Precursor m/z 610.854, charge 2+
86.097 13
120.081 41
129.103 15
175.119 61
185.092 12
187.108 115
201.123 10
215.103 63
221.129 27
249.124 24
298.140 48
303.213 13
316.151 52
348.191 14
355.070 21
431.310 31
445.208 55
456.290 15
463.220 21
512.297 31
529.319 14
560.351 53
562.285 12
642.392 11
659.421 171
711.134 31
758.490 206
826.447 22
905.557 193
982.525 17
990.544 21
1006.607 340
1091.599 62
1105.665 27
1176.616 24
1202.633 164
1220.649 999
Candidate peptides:
  DVTFVVEKKR [confident]
Modified residues: none; Species: Homo sapiens
Fragment assignments: y1 = 175.119; y2 = 303.213; y3 = 431.310; y4 = 560.351; y5 = 659.421; y6 = 758.490; y7 = 905.557; y8 = 1006.607; y9 = 1105.665; b2 = 215.103; b3 = 316.151; b4 = 463.220; b5 = 562.285; y5-NH3 = 642.392; b3-H2O = 298.140; b4-H2O = 445.208; a2 = 187.108; int. VT = 201.123; int. TF-CO = 221.129; int. TF = 249.124; int. VTF = 348.191; imm F = 120.081

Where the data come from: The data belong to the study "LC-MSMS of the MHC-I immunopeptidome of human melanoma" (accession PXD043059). The sample was obtained from Homo sapiens. The sample: extract: MHC class I immunoprecipitated peptides. A protease was not used on the sample before the peptides were measured. Recorded on orbitrap.